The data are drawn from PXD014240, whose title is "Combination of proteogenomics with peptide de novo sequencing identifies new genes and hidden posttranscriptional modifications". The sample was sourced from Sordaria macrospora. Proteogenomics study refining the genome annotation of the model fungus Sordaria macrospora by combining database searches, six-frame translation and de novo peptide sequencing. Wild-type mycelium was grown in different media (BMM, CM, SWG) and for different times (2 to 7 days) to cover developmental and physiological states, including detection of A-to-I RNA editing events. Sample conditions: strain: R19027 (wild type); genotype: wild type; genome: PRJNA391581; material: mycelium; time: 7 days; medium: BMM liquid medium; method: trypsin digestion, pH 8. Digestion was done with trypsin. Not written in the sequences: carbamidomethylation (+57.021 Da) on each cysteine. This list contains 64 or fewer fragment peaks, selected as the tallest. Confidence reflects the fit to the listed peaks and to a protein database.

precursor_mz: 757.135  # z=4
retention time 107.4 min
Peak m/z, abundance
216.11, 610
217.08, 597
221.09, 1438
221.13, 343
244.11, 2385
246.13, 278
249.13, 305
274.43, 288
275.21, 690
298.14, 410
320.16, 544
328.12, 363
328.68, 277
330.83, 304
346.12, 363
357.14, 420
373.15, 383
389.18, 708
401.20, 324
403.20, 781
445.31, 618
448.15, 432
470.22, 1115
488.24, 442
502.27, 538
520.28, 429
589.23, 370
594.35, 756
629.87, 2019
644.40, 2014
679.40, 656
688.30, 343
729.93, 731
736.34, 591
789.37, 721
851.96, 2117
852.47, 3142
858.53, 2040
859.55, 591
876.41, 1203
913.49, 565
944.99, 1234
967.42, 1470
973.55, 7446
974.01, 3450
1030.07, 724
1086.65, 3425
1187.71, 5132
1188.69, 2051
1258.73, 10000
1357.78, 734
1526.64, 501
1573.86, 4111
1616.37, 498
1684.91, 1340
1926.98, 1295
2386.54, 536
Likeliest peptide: YGVSITDACIGWEDTVATLDTLAQAVKK (99%)
Formula: C133H213N33O45S
Calculated mass: 3024.5114 Da
Matched intensity: 63%
Protein: Phospho-2-dehydro-3-deoxyheptonate aldolase (SMACR_08477, A0A8S8ZI64)
Species: Sordaria macrospora
Measured neutral mass: 3024.511 Da
What each peak is:
217.08: internal TD
221.09: b2
244.11: internal GW
275.21: y2
320.16: b3
346.12: internal EDT
373.15: internal GWE
389.18: b4-H2O
401.20: internal ITDA
445.31: y4
502.27: b5-H2O
520.28: b5
594.35: y11^2
629.87: y12^2
644.40: y6
679.40: y13^2
729.93: y14^2
736.34: b7
789.37: b8-H2O
851.96: y16^2
858.53: y8
944.99: y17^2
967.42: b9
1030.07: y19^2
1086.65: y10
1187.71: y11
1258.73: y12
1357.78: y13
1573.86: y15
1684.91: y16-H2O